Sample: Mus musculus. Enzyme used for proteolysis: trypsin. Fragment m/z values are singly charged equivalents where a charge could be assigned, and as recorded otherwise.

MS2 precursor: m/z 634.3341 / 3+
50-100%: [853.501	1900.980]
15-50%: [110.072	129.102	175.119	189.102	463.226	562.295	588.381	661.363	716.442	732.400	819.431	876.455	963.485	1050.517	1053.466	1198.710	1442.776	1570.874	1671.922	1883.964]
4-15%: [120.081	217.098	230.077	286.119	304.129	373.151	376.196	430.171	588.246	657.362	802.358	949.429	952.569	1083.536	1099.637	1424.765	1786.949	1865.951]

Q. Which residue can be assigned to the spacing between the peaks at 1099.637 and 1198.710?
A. That is a gap of 99.073, so it matches valine (V) (residue mass 99.068).

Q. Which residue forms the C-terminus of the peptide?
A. Arginine, written R.

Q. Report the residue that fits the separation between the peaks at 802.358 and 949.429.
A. The spacing comes out at 147.071. That corresponds to phenylalanine (F), residue mass 147.068.

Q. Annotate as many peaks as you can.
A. 175.119 y1, 588.381 y5, 716.442 y6, 853.501 y7, 952.569 y8, 1099.637 y9, 1198.710 y10, 1442.776 y12, 1570.874 y13, 1671.922 y14, 1786.949 y15, 230.077 b2, 802.358 b7, 949.429 b8, 1424.765 y12-H2O, 286.119 b5-NH3(2+), 1900.980 p, 110.072 imm H, 120.081 imm F

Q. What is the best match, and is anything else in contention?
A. NDTKEDVFVHQTAIKR
Match probability: 0.99

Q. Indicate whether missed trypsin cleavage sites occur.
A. The missed-cleavage count is 2, with no cut after K4 and K15.

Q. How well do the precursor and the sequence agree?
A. The computed m/z is 634.3340; the error is therefore +0.1 ppm.

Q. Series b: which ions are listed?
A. b2, b7 and b8.

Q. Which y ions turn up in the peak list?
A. y1, y5, y6, y7, y8, y9, y10, y12, y13, y14 and y15.